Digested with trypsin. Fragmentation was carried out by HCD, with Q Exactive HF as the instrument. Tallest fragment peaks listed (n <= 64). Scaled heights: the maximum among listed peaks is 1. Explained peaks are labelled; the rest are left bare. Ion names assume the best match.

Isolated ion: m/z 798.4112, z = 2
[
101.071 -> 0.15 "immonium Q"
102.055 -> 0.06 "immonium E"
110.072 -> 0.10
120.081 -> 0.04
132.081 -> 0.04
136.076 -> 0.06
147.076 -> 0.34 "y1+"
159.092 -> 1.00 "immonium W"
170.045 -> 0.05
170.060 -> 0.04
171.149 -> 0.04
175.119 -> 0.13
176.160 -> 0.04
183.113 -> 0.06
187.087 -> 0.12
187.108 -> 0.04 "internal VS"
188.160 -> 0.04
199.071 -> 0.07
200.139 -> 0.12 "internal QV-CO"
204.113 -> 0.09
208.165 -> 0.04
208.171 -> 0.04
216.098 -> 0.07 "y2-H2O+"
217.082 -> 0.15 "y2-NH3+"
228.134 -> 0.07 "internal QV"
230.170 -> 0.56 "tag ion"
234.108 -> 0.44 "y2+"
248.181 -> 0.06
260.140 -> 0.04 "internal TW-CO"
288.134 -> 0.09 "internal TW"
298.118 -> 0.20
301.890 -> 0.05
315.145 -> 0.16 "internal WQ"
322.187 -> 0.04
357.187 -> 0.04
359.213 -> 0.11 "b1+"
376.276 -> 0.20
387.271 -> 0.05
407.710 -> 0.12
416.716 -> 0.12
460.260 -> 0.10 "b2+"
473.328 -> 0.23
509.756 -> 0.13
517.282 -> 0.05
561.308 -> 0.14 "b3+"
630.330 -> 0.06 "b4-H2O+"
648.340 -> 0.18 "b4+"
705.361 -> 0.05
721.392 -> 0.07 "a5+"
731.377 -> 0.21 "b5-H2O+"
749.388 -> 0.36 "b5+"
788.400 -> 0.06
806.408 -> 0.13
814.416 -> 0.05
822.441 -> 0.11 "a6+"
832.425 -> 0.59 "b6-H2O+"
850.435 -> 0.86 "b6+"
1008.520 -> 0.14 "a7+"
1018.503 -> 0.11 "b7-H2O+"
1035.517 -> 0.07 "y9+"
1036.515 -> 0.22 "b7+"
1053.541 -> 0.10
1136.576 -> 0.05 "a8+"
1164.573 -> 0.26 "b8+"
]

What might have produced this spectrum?
[TMT6plex]-ETTSTTWQVVSQ (confident, 99%)

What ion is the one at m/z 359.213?
Identity of m/z 359.213: b1+ - the first residue (E), charge 1+.

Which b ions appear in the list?
b1, b2, b3, b4, b5, b6, b7 and b8.